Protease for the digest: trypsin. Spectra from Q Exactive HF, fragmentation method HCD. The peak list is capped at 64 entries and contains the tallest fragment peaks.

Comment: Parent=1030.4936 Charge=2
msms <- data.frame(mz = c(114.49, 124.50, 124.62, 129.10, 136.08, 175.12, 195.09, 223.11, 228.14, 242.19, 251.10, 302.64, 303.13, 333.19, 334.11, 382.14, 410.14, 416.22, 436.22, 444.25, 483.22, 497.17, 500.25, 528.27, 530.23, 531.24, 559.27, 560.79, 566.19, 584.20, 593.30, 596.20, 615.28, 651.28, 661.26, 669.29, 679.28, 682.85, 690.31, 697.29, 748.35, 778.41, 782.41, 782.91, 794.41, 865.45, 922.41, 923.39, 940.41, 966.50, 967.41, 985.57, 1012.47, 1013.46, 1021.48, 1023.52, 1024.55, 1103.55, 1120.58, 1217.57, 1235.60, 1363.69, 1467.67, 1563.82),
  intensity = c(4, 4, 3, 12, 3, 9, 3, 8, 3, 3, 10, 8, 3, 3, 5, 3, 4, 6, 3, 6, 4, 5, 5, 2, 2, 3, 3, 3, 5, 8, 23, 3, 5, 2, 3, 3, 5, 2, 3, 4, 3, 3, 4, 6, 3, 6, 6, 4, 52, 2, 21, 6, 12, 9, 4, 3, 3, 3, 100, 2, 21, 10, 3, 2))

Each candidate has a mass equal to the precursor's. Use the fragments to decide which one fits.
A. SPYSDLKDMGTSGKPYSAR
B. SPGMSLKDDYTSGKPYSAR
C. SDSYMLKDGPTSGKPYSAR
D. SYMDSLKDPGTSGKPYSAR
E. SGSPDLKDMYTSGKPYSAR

Option: D; peptide: SYMDSLKDPGTSGKPYSAR.

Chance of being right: 0.99
Peaks accounted for:
- imm Y, 136.08
- y(1), 175.12
- a(2), 223.11
- int(LK), 242.19
- b(2), 251.10
- int(GTSG), 303.13
- y(3), 333.19
- int(MDS), 334.11
- b(3), 382.14
- int(YMD), 410.14
- int(DSLK), 444.25
- b(4), 497.17
- int(PGTSGK), 528.27
- y(11)^2+, 560.79
- b(5)-18, 566.19
- b(5), 584.20
- y(5), 593.30
- a(6), 669.29
- b(6)-18, 679.28
- b(6), 697.29
- y(7), 778.41
- y(15)^2+, 782.41
- y(15)^2+ iso1, 782.91
- y(8), 865.45
- b(8)-18, 922.41
- b(8)-17, 923.39
- b(8), 940.41
- y(9), 966.50
- p-18^2+, 1021.48
- y(10), 1023.52
- y(11)-17, 1103.55
- y(11), 1120.58
- y(12)-18, 1217.57
- y(12), 1235.60
- y(13), 1363.69
- b(14), 1467.67
- y(15), 1563.82